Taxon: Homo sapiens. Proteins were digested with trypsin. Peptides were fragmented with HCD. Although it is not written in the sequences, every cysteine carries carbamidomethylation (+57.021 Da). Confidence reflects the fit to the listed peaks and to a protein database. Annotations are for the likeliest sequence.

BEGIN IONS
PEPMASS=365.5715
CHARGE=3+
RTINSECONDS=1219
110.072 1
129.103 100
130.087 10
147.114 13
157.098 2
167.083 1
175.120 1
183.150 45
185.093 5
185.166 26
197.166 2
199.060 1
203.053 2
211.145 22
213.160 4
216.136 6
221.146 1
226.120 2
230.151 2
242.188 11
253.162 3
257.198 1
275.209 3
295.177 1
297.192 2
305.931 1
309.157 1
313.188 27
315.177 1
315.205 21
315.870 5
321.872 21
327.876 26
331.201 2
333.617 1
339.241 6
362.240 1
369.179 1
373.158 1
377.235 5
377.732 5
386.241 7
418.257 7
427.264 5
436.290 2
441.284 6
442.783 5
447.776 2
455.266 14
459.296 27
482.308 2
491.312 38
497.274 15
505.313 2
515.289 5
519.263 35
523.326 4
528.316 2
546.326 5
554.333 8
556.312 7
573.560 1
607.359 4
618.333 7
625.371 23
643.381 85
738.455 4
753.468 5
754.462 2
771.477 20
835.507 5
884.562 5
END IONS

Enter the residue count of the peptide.
A total of 10 residues.

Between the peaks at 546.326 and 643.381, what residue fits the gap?
For a gap of 97.055, the match is proline (P), with residue mass 97.053.

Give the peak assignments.
147.114 is y1, 275.209 is y2, 362.240 is y3, 459.296 is y4, 230.151 is y4++, 546.326 is y5, 643.381 is y6, 771.477 is y7, 386.241 is y7++, 884.562 is y8, 442.783 is y8++, 491.312 is y9++, 327.876 is y9+++, 211.145 is b2, 129.103 is y1-H2O, 130.087 is y1-NH3, 257.198 is y2-H2O, 441.284 is y4-H2O, 221.146 is y4-H2O++, 528.316 is y5-H2O, 625.371 is y6-H2O, 313.188 is y6-H2O++, 753.468 is y7-H2O, 377.235 is y7-H2O++, 377.732 is y7-NH3++, 482.308 is y9-H2O++, 183.150 is a2, 157.098 is int. PS-CO, 167.083 is int. PS-H2O, 185.093 is int. PS, 216.136 is int. SK, 242.188 is int. LK, 339.241 is int. PLK, 369.179 is int. PSPS, 497.274 is int. PSPSK, 523.326 is int. PLKPS

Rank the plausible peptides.
  IPLKPSPSKK - 0.99